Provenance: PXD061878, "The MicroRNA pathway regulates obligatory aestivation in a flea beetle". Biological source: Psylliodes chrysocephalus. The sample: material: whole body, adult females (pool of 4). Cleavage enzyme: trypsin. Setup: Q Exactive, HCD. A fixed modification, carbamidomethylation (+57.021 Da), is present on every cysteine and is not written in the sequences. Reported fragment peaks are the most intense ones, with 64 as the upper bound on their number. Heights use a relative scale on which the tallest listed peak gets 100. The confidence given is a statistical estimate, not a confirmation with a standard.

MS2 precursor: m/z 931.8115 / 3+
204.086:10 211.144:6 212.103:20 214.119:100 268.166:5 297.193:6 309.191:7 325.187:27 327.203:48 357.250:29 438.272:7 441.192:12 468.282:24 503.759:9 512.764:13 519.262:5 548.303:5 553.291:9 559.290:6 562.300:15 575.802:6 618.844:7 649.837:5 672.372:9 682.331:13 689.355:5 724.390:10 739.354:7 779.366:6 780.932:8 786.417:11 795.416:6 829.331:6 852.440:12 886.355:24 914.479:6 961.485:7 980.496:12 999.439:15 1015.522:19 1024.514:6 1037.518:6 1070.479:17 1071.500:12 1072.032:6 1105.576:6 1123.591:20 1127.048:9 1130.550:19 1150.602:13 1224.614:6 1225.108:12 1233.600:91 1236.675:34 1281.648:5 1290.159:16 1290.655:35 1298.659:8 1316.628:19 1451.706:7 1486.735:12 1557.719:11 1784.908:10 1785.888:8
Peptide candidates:
- IPVNSHFQTVLPNIYAIGDCIHGPM, probability 90%
Mods: only the fixed ones; Elemental formula: C126H193N33O35S2; Share of listed intensity explained: 42%; Source protein: Dihydrolipoyl dehydrogenase (PSYICH_LOCUS2886, A0A9P0G820); Protein positions: 334-358; Taxon: Psylliodes chrysocephalus; Observed mass: 2792.413 Da; Cleavage: one end was not made by the enzyme
Peak labels:
b2 211.144
internal LPN 325.187
internal LPNI 438.272
y4 441.192
b9-H2O²⁺ 503.759
b9²⁺ 512.764
b10-H2O²⁺ 553.291
internal PNIYA 559.290
b10²⁺ 562.300
b11²⁺ 618.844
internal PNIYAI 672.372
internal PVNSHF 682.331
b13²⁺ 724.390
y14²⁺ 779.366
b14²⁺ 780.932
b7 795.416
y7 829.331
y8 886.355
y9 999.439
b9 1024.514
y10 1070.479
b10-H2O 1105.576
b10 1123.591
y22-H2O²⁺ 1233.600
b11 1236.675
y14 1557.719